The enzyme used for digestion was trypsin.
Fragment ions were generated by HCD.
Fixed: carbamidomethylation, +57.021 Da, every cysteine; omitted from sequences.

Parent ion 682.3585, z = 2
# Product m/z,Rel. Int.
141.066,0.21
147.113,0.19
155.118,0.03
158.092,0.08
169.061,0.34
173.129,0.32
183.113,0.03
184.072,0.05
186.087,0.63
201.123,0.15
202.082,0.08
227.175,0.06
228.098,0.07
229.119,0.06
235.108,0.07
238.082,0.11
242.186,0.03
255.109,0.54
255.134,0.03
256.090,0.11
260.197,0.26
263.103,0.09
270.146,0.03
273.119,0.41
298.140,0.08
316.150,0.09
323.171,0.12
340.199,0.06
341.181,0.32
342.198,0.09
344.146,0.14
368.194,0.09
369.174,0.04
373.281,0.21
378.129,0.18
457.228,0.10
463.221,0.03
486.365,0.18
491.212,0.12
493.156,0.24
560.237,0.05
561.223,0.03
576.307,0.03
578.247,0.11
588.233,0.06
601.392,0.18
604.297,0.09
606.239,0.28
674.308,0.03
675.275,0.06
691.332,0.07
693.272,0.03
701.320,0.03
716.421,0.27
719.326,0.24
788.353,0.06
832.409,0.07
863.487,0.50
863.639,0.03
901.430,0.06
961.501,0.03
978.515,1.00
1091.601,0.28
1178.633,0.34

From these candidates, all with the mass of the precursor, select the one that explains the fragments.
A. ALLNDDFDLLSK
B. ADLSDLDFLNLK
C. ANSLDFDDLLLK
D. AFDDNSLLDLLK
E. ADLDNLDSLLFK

Selected: C, ANSLDFDDLLLK. Matches among the b and y ions: 1 for A, 2 for B, 12 for C, 4 for D and 1 for E.

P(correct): 0.99
Ions assigned:
978.52	y8
186.09	b2
255.11	b3-H2O
863.49	y7
273.12	b3
1178.63	y10
169.06	b2-NH3
173.13	int(SL-CO)
1091.60	y9
716.42	y6
260.20	y2
493.16	int(DFDD)
373.28	y3
147.11	y1
601.39	y5
378.13	int(DFD)
486.37	y4
201.12	int(SL)
344.15	int(DDL)
491.21	int(LDFD)
256.09	b3-NH3
457.23	int(DDLL)
316.15	int(SLD)
263.10	int(DF)
368.19	b4-H2O
298.14	int(SLD-H2O)
202.08	int(NS)
158.09	a2
235.11	int(DF-CO)
227.18	int(LL)
229.12	int(LD)
184.07	int(NS-H2O)
369.17	b4-NH3
463.22	int(SLDF)
242.19	y2-H2O
183.11	int(SL-H2O)